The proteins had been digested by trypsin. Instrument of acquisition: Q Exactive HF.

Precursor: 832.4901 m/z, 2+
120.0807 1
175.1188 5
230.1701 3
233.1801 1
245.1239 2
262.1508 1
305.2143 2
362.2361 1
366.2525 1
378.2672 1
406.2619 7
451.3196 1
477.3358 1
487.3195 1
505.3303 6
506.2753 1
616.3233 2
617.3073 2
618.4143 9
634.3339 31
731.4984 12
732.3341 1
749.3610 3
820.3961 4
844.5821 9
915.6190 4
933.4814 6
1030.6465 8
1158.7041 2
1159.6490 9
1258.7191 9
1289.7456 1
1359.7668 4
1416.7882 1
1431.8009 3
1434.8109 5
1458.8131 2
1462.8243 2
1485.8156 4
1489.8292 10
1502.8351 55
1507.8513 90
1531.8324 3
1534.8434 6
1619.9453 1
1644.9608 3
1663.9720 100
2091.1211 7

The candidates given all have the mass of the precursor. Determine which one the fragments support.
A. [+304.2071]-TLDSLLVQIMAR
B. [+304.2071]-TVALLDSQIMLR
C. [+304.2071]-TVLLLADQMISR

C ([+304.2071]-TVLLLADQMISR).

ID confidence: 0.99
Peaks accounted for: 175.1188 = y1+, 245.1239 = y2-NH3+, 262.1508 = y2+, 305.2143 = intact tag, 378.2672 = a1+, 406.2619 = b1+, 477.3358 = a2+, 487.3195 = b2-H2O+, 505.3303 = b2+, 506.2753 = y4+, 616.3233 = y5-H2O+, 617.3073 = y5-NH3+, 618.4143 = b3+, 634.3339 = y5+, 731.4984 = b4+, 732.3341 = y6-NH3+, 749.3610 = y6+, 820.3961 = y7+, 844.5821 = b5+, 915.6190 = b6+, 933.4814 = y8+, 1030.6465 = b7+, 1158.7041 = b8+, 1159.6490 = y10+, 1258.7191 = y11+, 1289.7456 = b9+, 1663.9720 = parent+